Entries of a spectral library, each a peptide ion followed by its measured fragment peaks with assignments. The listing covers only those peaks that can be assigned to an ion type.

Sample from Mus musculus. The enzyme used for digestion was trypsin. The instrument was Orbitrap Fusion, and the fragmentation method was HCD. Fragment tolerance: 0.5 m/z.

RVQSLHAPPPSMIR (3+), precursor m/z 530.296
175.1/5 y1
350.9/35 y6++
361.4/88 b6++
396.9/56 b7++
399.4/100 y7++
445.5/14 b8++ or y12+++
584.4/30 b5
603.4/16 y5
700.4/27 y6
792.4/44 b7
793.4/17 b7 M+1
797.4/57 y7
798.4/24 y7 M+1
868.5/10 y8
869.5/4 y8 M+1
Confidence: near certain